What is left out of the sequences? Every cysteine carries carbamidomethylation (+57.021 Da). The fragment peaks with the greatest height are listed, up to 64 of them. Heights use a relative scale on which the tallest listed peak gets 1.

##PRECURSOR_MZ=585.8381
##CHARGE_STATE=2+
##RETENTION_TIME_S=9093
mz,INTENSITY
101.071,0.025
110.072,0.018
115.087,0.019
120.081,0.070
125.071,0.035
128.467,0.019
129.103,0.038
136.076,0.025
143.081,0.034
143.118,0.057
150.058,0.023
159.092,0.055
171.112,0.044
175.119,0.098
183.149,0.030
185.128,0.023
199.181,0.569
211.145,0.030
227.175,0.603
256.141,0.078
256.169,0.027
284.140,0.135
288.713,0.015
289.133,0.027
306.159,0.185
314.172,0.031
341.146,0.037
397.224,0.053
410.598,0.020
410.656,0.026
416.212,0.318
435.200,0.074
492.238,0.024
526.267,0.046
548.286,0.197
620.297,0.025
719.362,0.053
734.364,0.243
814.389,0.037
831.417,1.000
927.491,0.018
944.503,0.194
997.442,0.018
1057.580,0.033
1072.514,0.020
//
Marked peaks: 175.119 y1 +R | 306.159 y2 +M | 435.200 y3 +E | 548.286 y4 +L | 734.364 y5 +W | 831.417 y6 +P | 416.212 y6(2+) | 944.503 y7 +L | 1057.580 y8 +L | 227.175 b2 +LL | 289.133 y2-NH3 | 814.389 y6-NH3 | 199.181 a2 | 183.149 internal-LP-CO | 211.145 internal-LP | 284.140 internal-PW | 397.224 internal-LPW | 526.267 internal-PWLE | 159.092 W immonium
Leading candidate: LLLPWLEMR
How sure: 0.99
Modified residues: none; Molecular formula: C56H91N13O12S; Mass error: -1.2 ppm; Share of listed intensity explained: 83%; Bond coverage: 8 of 8; Order not shown by the fragments: none

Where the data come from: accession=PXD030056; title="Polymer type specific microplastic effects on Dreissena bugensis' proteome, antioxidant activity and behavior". Species sampled: Dreissena rostriformis bugensis. Experimental condition: material: digestive gland. Protease for the digest: trypsin. The instrument used was Q Exactive HF-X.